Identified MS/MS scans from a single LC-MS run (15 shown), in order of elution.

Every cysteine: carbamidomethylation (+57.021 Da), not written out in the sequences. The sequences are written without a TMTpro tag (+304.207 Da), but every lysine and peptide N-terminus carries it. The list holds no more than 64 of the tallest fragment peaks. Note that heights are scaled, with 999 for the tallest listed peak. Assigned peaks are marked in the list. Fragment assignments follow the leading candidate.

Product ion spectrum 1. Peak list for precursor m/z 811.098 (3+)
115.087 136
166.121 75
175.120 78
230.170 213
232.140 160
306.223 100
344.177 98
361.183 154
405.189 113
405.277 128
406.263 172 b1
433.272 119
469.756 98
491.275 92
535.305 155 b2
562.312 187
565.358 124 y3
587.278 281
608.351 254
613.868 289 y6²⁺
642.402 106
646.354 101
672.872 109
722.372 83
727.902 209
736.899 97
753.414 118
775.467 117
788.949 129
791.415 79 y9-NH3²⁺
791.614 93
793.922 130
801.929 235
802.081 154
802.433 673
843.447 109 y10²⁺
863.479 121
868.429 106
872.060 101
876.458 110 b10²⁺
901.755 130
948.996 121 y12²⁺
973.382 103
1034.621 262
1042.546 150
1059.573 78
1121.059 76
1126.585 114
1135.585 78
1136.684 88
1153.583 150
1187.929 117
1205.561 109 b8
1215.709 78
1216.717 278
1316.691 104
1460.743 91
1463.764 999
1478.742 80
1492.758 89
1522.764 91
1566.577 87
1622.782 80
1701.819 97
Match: TEPNSQEDKNDGGK
Conf.: 0.90

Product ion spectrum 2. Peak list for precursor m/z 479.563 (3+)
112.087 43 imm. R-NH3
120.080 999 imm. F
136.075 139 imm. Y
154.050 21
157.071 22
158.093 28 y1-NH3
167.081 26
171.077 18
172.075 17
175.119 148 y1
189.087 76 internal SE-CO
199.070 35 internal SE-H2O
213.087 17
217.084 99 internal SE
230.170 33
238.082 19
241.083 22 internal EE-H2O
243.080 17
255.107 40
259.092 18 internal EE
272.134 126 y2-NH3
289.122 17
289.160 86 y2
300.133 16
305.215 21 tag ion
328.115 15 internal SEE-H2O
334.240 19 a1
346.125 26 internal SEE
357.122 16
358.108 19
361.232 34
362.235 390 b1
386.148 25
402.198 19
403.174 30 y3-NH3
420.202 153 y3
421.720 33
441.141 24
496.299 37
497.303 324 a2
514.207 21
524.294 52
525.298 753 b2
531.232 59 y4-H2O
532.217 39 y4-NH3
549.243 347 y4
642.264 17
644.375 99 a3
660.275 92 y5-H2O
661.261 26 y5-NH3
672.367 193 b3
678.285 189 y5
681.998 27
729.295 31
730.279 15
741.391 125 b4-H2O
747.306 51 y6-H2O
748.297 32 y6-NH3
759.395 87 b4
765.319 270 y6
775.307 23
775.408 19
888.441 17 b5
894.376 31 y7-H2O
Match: GYFSEEMNR
Conf.: 0.99

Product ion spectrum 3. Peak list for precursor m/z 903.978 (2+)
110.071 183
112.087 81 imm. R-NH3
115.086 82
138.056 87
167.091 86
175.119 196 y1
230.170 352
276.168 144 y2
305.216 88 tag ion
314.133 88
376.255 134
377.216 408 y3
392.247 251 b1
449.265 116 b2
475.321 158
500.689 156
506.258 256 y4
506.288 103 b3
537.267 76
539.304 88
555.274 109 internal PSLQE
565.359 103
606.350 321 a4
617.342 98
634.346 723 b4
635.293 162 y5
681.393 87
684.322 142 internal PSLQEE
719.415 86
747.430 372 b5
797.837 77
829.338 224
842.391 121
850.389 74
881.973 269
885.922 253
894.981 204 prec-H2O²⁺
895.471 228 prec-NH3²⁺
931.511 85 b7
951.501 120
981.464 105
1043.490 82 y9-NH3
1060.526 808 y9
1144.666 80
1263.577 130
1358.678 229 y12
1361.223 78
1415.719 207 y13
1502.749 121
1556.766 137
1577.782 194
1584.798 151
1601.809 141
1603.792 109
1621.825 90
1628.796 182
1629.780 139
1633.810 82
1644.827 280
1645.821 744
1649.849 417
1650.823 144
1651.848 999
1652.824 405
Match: SGGQLPSLQEETTR
Conf.: 0.99

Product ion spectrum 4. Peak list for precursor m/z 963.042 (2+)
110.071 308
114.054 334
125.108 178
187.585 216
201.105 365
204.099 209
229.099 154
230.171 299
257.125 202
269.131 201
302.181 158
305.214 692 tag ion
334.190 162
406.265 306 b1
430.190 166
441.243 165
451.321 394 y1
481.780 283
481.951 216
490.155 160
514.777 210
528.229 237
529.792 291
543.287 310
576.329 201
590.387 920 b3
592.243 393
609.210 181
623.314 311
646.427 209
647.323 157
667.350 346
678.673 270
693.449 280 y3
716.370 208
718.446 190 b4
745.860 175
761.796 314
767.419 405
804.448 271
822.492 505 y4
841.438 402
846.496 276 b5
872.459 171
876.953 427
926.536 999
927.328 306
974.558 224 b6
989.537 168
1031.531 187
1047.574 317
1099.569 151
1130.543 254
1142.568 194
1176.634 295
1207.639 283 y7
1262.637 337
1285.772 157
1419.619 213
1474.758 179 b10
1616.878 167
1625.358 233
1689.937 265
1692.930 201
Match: TALQQQEEEIK
Conf.: 0.99

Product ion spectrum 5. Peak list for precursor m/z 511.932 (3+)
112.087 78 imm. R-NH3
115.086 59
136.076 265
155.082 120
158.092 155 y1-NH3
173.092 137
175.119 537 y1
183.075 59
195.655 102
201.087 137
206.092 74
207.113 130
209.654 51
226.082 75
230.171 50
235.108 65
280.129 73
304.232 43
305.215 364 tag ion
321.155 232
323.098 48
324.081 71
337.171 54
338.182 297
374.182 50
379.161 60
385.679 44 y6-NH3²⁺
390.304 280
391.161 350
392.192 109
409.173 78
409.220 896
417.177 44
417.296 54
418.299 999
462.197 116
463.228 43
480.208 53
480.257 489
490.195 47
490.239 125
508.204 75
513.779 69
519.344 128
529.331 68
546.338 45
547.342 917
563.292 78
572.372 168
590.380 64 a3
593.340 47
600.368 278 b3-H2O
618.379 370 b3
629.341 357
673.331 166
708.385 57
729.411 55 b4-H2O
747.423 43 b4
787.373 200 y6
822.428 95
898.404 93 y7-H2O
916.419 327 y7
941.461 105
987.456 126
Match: VVDEDPDERR
Conf.: 0.90

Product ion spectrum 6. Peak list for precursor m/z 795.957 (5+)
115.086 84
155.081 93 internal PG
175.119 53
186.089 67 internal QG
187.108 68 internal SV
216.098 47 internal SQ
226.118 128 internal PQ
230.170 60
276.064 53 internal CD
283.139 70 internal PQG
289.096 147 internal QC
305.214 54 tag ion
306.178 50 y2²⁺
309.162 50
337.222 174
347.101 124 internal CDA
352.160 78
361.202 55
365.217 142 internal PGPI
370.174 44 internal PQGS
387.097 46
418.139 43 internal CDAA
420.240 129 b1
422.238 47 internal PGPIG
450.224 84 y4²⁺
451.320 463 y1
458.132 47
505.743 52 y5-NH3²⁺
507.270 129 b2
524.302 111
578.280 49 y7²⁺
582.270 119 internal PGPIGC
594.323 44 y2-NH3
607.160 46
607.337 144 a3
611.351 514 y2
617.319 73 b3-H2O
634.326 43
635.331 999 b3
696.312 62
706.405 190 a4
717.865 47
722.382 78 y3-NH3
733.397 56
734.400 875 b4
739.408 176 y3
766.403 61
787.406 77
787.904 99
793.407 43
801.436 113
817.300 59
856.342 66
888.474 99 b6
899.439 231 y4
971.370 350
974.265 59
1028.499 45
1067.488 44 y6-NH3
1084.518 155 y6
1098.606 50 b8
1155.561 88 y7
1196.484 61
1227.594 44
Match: DSQVPGPIGCNCDPQGSVSSQCDAAGQCQCK
Conf.: 0.90

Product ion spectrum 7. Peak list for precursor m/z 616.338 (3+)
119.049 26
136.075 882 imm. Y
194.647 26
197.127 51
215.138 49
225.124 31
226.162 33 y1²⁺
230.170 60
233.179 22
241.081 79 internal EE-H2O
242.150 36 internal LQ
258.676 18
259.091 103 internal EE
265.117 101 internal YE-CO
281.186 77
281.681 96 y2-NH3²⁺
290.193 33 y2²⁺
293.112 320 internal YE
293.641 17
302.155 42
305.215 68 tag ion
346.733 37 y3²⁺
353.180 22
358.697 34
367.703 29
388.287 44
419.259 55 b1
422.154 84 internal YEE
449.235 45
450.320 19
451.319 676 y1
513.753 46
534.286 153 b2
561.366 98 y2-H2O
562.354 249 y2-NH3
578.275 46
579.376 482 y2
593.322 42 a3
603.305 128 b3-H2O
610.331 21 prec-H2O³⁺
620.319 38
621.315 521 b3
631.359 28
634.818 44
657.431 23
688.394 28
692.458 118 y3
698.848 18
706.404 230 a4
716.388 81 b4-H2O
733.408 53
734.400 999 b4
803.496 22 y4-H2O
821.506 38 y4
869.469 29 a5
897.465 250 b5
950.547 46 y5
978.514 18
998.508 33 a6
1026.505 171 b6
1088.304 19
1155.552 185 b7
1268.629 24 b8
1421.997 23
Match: NDSIYEELQK
Conf.: 0.99

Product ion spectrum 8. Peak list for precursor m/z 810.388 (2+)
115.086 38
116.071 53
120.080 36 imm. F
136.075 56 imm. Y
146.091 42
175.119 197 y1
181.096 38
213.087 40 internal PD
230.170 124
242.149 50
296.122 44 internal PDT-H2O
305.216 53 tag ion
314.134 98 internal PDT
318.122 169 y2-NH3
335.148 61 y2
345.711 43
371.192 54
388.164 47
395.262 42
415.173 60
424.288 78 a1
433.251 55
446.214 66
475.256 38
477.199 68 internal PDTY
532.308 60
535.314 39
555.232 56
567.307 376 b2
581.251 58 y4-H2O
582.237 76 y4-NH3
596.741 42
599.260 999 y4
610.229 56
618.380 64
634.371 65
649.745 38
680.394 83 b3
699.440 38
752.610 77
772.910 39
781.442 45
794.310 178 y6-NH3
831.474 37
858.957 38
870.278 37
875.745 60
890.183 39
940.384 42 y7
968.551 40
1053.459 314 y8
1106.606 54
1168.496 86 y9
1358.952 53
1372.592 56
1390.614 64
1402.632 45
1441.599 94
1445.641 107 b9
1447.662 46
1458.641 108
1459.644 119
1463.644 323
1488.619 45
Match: FDLEPDTYCR
Conf.: 0.99

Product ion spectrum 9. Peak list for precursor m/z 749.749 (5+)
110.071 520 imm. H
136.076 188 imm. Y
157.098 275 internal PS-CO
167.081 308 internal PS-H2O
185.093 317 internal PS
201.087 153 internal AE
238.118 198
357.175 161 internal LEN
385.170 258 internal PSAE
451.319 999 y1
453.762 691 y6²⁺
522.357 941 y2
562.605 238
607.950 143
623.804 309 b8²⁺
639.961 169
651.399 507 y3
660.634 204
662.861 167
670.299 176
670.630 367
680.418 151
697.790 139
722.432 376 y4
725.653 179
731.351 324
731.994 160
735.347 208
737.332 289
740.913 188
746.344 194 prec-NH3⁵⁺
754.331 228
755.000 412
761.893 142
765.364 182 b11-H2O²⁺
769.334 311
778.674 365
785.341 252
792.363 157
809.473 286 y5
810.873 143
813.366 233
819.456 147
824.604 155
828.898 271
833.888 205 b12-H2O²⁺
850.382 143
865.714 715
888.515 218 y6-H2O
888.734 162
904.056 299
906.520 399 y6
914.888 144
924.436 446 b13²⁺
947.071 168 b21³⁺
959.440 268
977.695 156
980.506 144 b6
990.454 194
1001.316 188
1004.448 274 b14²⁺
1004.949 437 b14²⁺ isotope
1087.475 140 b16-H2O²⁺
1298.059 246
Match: SLECVSHEVDSHYCPSCLENMPSAEAK
Conf.: 0.90

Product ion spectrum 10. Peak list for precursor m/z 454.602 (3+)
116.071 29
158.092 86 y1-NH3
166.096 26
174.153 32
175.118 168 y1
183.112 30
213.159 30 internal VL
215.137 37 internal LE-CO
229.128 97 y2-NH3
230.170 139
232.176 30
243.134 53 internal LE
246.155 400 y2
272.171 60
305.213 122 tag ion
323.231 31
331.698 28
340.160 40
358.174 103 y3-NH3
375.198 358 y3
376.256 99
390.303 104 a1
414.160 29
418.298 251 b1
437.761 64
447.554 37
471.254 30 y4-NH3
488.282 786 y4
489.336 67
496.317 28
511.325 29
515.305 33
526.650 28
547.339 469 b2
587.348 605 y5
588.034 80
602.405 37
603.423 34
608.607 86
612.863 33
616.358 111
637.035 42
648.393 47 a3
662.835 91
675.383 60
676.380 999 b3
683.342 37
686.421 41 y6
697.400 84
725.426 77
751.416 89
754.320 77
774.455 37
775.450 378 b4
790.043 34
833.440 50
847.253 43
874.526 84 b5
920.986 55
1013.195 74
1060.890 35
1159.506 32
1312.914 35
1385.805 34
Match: IEEVVLEAR
Conf.: 0.99

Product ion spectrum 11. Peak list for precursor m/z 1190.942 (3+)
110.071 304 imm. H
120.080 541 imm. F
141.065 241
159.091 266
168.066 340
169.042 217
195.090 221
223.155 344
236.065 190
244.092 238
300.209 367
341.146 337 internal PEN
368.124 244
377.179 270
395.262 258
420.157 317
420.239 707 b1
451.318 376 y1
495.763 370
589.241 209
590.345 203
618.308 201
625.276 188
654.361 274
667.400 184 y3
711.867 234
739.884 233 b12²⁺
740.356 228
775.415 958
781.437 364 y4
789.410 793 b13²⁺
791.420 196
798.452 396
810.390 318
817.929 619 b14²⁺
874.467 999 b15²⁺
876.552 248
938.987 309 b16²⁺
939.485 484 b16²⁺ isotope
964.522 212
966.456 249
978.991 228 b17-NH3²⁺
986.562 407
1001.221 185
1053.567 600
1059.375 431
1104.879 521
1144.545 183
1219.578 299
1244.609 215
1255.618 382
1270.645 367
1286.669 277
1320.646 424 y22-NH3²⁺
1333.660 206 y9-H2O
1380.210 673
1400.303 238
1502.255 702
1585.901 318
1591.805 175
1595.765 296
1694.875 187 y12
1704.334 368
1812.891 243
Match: DPVQVAAPSDHGVGIEPVFPENTENSEK
Conf.: 0.90

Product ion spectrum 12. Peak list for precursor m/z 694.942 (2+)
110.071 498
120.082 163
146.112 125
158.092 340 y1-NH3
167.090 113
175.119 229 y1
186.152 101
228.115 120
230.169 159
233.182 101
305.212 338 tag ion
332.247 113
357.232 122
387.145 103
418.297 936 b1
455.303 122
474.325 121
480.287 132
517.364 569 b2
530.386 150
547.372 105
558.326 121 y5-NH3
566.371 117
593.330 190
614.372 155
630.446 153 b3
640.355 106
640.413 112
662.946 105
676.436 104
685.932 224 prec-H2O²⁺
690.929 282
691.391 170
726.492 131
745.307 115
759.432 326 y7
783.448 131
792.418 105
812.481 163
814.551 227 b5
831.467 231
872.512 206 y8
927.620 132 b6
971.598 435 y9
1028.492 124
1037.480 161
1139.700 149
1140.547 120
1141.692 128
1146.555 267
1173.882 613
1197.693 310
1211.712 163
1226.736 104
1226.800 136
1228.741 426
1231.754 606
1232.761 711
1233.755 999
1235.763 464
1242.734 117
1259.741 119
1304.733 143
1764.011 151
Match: LVLPSLISSR
Conf.: 0.99

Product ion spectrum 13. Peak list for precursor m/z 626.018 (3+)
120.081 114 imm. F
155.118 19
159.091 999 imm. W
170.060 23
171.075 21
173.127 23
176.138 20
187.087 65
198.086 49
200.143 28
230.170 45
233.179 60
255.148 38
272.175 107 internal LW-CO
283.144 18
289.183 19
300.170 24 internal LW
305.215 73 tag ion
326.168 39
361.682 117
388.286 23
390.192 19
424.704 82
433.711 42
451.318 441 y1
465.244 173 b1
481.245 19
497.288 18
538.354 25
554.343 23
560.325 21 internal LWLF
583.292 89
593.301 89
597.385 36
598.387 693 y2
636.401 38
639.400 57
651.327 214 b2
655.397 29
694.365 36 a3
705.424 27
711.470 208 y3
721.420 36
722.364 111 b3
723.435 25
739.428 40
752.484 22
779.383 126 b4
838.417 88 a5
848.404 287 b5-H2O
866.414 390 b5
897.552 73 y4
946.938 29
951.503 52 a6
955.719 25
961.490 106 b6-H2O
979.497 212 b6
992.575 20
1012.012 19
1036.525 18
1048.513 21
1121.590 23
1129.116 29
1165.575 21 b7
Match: CWAGSLWLFK
Conf.: 0.99

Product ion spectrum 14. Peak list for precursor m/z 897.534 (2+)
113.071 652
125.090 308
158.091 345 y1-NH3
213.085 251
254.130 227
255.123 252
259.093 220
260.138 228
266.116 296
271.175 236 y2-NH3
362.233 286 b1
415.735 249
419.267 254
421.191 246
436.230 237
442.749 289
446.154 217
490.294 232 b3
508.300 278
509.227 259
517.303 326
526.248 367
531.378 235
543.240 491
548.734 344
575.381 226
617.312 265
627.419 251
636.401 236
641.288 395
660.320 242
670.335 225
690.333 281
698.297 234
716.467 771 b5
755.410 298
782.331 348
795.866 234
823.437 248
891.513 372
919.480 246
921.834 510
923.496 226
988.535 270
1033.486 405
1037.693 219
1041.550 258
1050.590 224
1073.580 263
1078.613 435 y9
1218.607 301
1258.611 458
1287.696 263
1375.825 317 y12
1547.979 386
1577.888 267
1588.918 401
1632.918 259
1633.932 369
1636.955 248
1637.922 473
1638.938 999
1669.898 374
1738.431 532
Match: GGALLFCTVGILLR
Conf.: 0.90

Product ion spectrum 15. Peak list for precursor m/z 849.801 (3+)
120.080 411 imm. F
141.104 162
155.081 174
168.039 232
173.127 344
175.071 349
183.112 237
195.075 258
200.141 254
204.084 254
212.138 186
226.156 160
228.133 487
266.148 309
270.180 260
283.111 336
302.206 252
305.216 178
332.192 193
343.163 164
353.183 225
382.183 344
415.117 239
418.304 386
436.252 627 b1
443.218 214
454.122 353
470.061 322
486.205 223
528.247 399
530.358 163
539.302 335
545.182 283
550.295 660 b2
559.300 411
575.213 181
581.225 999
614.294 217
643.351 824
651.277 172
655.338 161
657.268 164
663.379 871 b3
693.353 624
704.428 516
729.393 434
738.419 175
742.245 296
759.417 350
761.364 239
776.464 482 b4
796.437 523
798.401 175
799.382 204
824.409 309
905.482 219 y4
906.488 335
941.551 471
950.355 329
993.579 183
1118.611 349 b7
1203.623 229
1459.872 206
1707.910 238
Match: MNILNLDPSVALGFFCK
Conf.: 0.90

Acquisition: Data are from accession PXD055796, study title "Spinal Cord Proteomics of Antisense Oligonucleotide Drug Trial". Species of origin: Homo sapiens. Post-mortem spinal cord tissue from C9orf72 ALS patients treated with the antisense oligonucleotide BIIB078, untreated C9orf72 ALS cases and controls was profiled by global proteomics to assess target engagement and proteome changes. Samples were TMT-multiplexed in two batches, each fractionated offline by high-pH reversed-phase chromatography. Conditions of this sample: run type: fraction series; material: spinal cord tissue; extract: high-pH reversed-phase peptide fraction; fraction: 56. Digestion of the proteins employed trypsin. MS instrument: Orbitrap Astral | fragmentation: HCD.